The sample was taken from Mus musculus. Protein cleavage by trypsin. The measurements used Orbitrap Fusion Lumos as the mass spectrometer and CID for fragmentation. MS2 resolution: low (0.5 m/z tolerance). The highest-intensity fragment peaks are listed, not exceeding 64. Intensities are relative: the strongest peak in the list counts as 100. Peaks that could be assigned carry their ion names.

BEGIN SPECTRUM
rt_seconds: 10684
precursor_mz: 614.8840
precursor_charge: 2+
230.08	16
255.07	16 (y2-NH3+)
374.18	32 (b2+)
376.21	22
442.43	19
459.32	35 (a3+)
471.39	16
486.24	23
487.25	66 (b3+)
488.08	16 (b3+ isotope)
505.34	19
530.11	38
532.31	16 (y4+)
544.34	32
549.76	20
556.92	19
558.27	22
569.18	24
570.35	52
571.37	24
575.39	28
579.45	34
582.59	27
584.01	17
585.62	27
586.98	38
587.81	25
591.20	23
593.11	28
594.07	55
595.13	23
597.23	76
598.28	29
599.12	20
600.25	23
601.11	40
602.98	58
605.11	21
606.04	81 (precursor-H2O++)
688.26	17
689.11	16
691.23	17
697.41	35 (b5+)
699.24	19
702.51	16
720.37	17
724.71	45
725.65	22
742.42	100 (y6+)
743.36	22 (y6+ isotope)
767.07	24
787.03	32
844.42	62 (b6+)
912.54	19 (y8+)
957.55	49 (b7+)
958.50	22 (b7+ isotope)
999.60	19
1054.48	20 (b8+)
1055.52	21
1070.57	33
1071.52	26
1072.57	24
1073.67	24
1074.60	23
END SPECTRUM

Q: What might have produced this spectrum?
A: [TMT6plex]-SGIPIFLPR (99%)